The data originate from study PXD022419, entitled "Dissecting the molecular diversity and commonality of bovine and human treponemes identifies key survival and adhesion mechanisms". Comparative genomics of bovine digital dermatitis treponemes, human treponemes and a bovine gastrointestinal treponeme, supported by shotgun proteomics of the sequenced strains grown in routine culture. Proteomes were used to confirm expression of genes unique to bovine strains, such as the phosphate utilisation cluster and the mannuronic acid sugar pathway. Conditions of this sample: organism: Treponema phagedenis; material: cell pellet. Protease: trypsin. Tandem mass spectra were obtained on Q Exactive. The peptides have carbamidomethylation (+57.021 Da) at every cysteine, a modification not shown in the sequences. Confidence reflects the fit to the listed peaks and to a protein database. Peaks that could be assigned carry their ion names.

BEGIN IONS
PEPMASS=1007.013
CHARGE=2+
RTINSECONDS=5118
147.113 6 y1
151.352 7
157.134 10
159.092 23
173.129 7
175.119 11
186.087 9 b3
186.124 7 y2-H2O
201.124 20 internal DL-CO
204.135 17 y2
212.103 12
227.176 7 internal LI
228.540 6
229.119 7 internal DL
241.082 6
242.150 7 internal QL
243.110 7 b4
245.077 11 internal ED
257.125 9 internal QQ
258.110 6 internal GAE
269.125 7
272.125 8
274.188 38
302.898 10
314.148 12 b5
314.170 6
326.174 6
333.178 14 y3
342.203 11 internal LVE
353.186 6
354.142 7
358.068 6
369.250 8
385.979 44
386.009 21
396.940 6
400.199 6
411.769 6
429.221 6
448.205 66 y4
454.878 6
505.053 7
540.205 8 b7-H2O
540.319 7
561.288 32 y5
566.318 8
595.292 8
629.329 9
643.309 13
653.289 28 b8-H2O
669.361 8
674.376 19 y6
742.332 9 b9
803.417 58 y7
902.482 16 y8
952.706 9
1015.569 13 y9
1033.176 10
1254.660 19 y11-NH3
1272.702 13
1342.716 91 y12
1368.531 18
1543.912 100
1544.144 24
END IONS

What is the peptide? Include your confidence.
GGAGAEDLAQQLVELIDEGK
Probability correct: 0.99

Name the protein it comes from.
Formate--tetrahydrofolate ligase (fhs, A0A0B7GWW1, Treponema phagedenis), residues 414 to 433.

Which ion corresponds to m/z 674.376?
Ion y6 is the peak at m/z 674.376: the last 6 residues (LIDEGK), charge 1+.